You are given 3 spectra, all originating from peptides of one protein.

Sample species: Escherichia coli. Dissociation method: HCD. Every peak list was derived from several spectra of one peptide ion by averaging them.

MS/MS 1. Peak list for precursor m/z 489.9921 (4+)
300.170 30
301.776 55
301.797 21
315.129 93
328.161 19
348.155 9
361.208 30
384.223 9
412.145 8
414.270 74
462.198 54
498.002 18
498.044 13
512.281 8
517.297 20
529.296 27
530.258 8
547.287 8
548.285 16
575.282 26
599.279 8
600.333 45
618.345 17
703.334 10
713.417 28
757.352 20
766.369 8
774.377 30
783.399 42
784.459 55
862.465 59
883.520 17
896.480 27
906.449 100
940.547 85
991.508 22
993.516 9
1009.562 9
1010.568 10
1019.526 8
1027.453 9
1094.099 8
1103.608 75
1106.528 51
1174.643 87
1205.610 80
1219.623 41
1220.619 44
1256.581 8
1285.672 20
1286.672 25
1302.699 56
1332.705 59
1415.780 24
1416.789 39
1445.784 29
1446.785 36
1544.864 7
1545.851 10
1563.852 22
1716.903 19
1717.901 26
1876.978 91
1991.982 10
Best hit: NAEFLQAY[Phospho]GVAIADGPLK (secure, 99%)
Identified fragments: y(4) (414.270), y(5) (529.296), y(6) (600.333), y(7) (713.417), y(8) (784.459), y(9) (883.520), y(10) (940.547), b(3) (315.129), b(4) (462.198), b(5) (575.282), b(6) (703.334), b(7) (774.377), b(7)-NH3 (757.352), a(5) (547.287), internal AEF (348.155)

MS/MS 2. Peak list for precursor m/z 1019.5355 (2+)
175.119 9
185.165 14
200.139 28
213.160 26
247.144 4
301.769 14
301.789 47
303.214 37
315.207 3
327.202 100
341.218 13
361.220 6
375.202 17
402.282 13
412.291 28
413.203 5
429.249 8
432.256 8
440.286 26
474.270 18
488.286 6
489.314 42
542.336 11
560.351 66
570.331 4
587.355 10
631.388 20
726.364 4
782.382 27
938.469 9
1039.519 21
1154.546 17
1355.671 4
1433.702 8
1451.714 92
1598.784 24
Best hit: VLNIFPSIDTGVC[Trioxidation]AASVRK (secure, 99%)
Identified fragments: y(2) (303.214), y(3) (402.282), y(4) (489.314), y(5) (560.351), y(6) (631.388), y(7) (782.382), y(9) (938.469), y(10) (1039.519), y(11) (1154.546), y(14) (1451.714), y(14)++ (726.364), y(15) (1598.784), b(2) (213.160), b(3) (327.202), b(4) (440.286), b(5) (587.355), y(5)-H2O (542.336), y(14)-H2O (1433.702), b(5)-NH3 (570.331), a(2) (185.165), a(4) (412.291), internal LNI (341.218), internal NIF (375.202), internal PSID (413.203), internal LNIF (488.286)

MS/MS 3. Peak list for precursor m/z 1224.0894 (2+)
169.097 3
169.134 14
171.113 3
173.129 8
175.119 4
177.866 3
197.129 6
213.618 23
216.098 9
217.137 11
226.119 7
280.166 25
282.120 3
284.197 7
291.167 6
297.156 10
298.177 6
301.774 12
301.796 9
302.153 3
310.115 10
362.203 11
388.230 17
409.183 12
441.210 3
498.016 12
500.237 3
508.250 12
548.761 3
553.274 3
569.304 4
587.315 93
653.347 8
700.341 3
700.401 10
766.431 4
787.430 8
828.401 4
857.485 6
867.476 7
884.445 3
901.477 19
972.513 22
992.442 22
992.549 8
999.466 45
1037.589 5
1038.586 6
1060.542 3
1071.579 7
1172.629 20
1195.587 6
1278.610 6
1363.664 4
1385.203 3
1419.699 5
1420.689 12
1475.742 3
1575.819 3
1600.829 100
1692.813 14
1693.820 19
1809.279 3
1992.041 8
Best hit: SQTVHFQGNPVT[Phospho]VANSIPQAGSK (secure, 99%)
Identified fragments: y(3) (291.167), y(4) (362.203), y(6) (587.315), y(7) (700.401), y(8) (787.430), y(9) (901.477), y(10) (972.513), y(11) (1071.579), b(2) (216.098), b(5) (553.274), b(6) (700.341), b(7) (828.401), b(9) (999.466), b(11) (1195.587), y(6)-H2O (569.304), y(9)-NH3 (884.445), internal SIP-H2O (280.166), internal PQA (297.156), internal SIP (298.177), internal PQAGS (441.210)

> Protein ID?
Thiol peroxidase (tpx, P0A862).

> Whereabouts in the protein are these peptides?
SQTVHFQGNPVTVANSIPQAGSK (2-24), VLNIFPSIDTGVCAASVRK (49-67), NAEFLQAYGVAIADGPLK (111-128).

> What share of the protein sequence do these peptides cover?
36%, that is 60 of 168 residues.